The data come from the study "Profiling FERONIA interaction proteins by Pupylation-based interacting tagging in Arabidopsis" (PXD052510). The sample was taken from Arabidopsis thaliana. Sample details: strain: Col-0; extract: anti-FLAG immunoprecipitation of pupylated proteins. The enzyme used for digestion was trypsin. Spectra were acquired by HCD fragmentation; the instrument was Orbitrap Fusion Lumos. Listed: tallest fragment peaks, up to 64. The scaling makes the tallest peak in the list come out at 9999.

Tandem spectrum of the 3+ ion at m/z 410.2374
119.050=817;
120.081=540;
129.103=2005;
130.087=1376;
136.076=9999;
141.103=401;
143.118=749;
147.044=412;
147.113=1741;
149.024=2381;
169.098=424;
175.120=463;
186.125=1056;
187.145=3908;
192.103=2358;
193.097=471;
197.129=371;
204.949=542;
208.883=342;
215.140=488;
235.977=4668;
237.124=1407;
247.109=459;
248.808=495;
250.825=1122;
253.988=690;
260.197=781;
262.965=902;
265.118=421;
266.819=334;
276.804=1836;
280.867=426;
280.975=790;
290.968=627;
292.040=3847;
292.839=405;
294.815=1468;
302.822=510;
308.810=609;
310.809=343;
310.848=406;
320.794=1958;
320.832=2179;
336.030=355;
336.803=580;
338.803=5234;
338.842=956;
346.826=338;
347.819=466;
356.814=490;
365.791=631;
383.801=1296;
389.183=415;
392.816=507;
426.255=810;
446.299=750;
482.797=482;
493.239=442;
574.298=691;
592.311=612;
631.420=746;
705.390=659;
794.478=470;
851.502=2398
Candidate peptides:
- YTLGYK(cam)SVLK | good, 90%
Mods: carbamidomethylation on K6
Elemental formula: C58H93N13O16
Precursor error: +3.3 ppm
Share of listed intensity explained: 32%
Bond coverage: 7 of 9
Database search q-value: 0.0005
Precursor neutral mass: 1227.690 Da
Interpreted peaks:
136.076	Y immonium
851.502	y7
129.103	y1-18
147.113	y1
237.124	a2
130.087	y1-17
426.255	y7(2+)
260.197	y2
446.299	y4
631.420	y5
215.140	y4-17(2+)
482.797	y8(2+)
794.478	y6
247.109	b2-18
493.239	int. GYK(cam)S
265.118	b2